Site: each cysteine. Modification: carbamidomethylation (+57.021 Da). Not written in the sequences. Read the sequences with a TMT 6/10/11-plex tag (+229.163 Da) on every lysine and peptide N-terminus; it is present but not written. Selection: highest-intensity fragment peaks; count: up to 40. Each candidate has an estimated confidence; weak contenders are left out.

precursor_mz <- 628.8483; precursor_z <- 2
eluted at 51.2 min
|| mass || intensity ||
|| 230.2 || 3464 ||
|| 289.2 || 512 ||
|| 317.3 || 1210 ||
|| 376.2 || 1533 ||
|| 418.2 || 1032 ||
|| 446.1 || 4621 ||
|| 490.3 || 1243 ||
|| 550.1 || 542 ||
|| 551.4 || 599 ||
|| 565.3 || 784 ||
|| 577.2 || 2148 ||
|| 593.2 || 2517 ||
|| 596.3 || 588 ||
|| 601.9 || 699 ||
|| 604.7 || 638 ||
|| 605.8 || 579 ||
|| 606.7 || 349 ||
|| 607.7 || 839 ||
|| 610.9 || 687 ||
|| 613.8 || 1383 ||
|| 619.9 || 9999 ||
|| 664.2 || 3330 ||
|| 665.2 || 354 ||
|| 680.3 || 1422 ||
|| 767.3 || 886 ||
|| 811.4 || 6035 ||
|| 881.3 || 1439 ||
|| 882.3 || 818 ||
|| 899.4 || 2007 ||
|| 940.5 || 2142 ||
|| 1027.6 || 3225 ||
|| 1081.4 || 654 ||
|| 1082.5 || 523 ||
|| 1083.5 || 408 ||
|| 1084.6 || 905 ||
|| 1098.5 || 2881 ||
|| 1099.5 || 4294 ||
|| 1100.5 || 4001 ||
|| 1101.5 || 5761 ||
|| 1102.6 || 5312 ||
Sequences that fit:
* SEFSSNK [0.99]
PTMs: only the fixed ones; Theoretical neutral mass: 1255.6814 Da; Precursor error: +0.5 ppm; Share of listed intensity explained: 51%; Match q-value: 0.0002; Protein: Clathrin heavy chain (PAPYR_10260, A0ABQ8U846); Position in protein: 1010-1016; Measured neutral mass: 1255.682 Da; Order not shown by the fragments: none
Peaks accounted for:
* 619.9 = precursor-H2O 2+
* 811.4 = y5
* 446.1 = b2
* 664.2 = y4
* 593.2 = b3
* 577.2 = y3
* 940.5 = y6
* 376.2 = y1
* 881.3 = b6
* 680.3 = b4
* 490.3 = y2
* 317.3 = b1
* 418.2 = a2
* 767.3 = b5
* 882.3 = b6 M+1
* 565.3 = a3
* 289.2 = a1
* 665.2 = y4 M+1

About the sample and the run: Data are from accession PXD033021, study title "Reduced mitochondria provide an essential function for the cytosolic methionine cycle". Organism: Paratrimastix pyriformis. Recorded for this sample: material: cells; tmt channels: differential centrifugation subcellular fractions (LOPIT). The protein sample was treated with trypsin for digestion. The fragmentation method was CID, and the measurements were made on Orbitrap Fusion. Fragment masses are of low resolution, good to about 0.5 m/z.